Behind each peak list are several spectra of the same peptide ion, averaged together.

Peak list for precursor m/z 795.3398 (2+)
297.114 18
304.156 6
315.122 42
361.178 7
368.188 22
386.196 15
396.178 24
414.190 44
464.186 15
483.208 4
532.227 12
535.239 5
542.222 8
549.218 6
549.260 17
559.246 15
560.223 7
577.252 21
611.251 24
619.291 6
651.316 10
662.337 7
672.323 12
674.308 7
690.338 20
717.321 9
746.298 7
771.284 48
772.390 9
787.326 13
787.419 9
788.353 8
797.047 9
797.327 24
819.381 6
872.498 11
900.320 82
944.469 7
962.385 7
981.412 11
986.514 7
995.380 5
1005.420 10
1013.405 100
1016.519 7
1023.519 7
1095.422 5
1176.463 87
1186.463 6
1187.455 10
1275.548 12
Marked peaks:
  304.156 y2 +ER
  464.186 y3 +C(+57.02)
  611.251 y4 +F
  771.284 y5 +C(+57.02)
  900.320 y6 +E
  1013.405 y7 +L
  1176.463 y8 +Y
  1275.548 y9 +V
  315.122 b3 +EAN
  414.190 b4 +V
  577.252 b5 +Y
  690.338 b6 +L
  819.381 b7 +E
  995.380 y7-H2O
  297.114 b3-H2O
  396.178 b4-H2O
  559.246 b5-H2O
  560.223 b5-NH3
  672.323 b6-H2O
  962.385 b8-NH3
  386.196 a4
  549.260 a5
  662.337 a6
Candidate: EANVYLEC(+57.02)FC(+57.02)ER (prob. 99%)
Modified residues: carbamidomethylation on C8 and carbamidomethylation on C10
Molecular formula: C67H100N18O23S2
Calculated mass: 1588.6650 Da
Share of listed intensity explained: 71%
Backbone bonds with an ion: 8 of 11
Order not shown by the fragments: E1-N3, E11-R12

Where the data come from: The sample was taken from Zea mays. Ion dissociation was performed by CID.